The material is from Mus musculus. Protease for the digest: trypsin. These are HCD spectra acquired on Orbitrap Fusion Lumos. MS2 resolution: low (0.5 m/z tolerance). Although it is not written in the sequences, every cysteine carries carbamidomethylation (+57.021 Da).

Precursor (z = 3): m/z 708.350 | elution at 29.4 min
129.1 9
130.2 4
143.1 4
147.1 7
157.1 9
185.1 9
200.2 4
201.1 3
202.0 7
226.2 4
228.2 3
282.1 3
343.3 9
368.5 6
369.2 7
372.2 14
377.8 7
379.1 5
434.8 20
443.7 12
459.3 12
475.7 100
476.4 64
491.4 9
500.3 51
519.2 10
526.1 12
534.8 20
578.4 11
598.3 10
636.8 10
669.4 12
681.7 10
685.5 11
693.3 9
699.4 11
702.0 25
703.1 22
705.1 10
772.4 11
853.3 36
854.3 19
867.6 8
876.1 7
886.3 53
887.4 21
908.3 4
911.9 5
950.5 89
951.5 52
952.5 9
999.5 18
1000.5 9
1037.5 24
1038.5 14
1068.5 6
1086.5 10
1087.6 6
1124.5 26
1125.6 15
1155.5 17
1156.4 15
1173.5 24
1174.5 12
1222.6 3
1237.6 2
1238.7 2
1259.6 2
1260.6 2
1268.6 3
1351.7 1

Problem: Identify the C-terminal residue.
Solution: Lysine, i.e. K.

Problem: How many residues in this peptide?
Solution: Its length is 21 residues.

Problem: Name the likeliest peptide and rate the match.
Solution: HSTASNSSNLSSPPSPISPQK (99%)

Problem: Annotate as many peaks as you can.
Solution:
- 129.1: y1-H2O
- 147.1: y1
- 343.3: b7²⁺
- 369.2: a4
- 372.2: y3
- 379.1: b4-H2O
- 443.7: b9²⁺
- 459.3: y4
- 475.7: y9²⁺
- 491.4: b10-H2O²⁺
- 500.3: b10²⁺
- 519.2: y10²⁺
- 534.8: b11-H2O²⁺
- 578.4: b12-H2O²⁺
- 598.3: b6
- 669.4: y6
- 772.4: b8
- 853.3: y8
- 854.3: y8 isotope
- 867.6: b18-H2O²⁺
- 886.3: b9
- 887.4: b9 isotope
- 950.5: y9
- 951.5: y9 isotope
- 999.5: b10
- 1000.5: b10 isotope
- 1037.5: y10
- 1038.5: y10 isotope
- 1086.5: b11
- 1087.6: b11 isotope
- 1124.5: y11
- 1125.6: y11 isotope
- 1155.5: b12-H2O
- 1156.4: b12-H2O isotope
- 1173.5: b12
- 1174.5: b12 isotope
- 1237.6: y12
- 1351.7: y13